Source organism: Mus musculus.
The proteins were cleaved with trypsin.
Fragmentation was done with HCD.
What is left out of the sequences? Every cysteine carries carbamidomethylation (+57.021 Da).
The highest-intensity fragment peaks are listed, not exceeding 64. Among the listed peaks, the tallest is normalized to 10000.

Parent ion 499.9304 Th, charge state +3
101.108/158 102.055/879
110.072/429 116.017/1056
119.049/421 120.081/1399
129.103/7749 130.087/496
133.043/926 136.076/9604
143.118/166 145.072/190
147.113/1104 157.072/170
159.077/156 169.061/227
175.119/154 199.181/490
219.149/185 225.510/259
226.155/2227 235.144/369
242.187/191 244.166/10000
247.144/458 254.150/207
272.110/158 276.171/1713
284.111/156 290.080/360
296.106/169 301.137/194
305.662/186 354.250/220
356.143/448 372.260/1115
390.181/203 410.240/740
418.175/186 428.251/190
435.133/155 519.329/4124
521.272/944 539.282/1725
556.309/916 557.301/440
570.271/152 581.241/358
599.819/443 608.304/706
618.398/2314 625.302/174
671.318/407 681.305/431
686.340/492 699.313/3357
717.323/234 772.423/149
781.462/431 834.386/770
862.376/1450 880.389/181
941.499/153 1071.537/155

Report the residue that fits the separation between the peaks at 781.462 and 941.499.
The residue matching the gap of 160.037 is cysteine (C) with carbamidomethylation, residue mass 160.031.

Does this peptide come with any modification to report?
The answer is no.

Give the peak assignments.
y1 (147.113) | y2 (244.166) | y3 (372.260) | y4 (519.329) | y5 (618.398) | y6 (781.462) | y7 (941.499) | y9(2+) (599.819) | b4 (428.251) | b6 (717.323) | b7 (880.389) | y1-H2O (129.103) | y1-NH3 (130.087) | y2-H2O (226.155) | y3-H2O (354.250) | b2-H2O (169.061) | b4-H2O (410.240) | b5-H2O (539.282) | b6-H2O (699.313) | b7-H2O (862.376) | a1 (102.055) | a2 (159.077) | int. VF-CO (219.149) | int. LK (242.187) | int. VF (247.144) | int. FK (276.171) | int. EC (290.080) | int. KEC (418.175) | int. KECY (581.241) | imm(K) (101.108) | imm(F) (120.081) | imm(C(cam)) (133.043) | imm(Y) (136.076)

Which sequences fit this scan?
#1 EGLKECYVFKPK [very high, 99%]

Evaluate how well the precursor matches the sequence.
The calculated m/z equals 499.9305; accordingly, the error equals -0.2 ppm.

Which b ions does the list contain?
b4, b6 and b7.